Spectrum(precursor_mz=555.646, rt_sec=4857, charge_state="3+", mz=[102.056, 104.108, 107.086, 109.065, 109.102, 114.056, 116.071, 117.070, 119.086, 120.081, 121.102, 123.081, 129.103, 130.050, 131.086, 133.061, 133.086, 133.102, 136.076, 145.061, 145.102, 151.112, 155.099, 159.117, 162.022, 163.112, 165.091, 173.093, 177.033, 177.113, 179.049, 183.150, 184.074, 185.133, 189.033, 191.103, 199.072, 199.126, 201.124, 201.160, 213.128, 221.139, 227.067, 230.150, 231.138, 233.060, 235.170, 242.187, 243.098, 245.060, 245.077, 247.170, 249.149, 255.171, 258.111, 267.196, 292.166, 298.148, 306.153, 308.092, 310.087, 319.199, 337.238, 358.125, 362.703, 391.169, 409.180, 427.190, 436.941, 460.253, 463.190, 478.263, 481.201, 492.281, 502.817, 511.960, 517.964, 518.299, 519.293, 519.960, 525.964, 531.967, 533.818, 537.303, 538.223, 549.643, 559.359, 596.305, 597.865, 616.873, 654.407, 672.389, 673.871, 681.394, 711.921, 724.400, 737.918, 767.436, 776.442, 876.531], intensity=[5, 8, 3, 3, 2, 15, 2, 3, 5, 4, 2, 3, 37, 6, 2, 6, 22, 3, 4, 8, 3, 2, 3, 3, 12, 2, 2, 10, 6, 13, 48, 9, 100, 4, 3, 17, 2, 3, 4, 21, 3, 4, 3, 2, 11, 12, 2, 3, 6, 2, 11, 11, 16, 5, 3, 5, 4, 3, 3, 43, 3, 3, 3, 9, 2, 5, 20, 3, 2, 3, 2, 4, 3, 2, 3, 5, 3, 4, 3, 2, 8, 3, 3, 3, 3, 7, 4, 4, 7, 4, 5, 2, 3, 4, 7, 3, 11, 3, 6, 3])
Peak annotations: 191.10: y2 +TA, 319.20: y3 +K, 596.31: y5 +NY, 724.40: y6 +K, 362.70: y6(2+), 533.82: y9(2+) +TKI, 597.87: y10(2+) +K, 654.41: y11(2+) +I, 711.92: y12(2+) +D, 776.44: y13(2+) +E, 517.96: y13(3+), 114.06: b1 +[Acetyl]-A, 243.10: b2 +E, 358.13: b3 +D, 673.87: b11(2+), 737.92: b12(2+) +K, 173.09: y2-18, 767.44: y13-18(2+), 549.64: precursor-18(3+), 102.06: immonium E, 136.08: immonium Y, 518.30: y13(3+) isotope
Proposed peptides: {"[Acetyl]-AEDIKTKIKNYKTA": "99%"}
Mods: acetylation on the N-terminus | Molecular formula: C74H125N19O24 | Calculated mass: 1663.9145 Da | Observed mass: 1663.916 Da

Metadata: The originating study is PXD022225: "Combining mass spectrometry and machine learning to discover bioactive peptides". Organism(s): Mus musculus. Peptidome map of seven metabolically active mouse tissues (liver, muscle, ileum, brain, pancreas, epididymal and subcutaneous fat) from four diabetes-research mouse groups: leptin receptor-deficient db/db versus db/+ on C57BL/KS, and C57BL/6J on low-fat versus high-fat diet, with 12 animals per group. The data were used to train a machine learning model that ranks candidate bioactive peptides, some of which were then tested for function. Experimental condition: material: liver; strain: C57BL/KS; genotype: Lepr db/+; health: lean control; time: age 15 weeks. Sample preparation did not include digestion with a protease. Precursor fragmentation: HCD.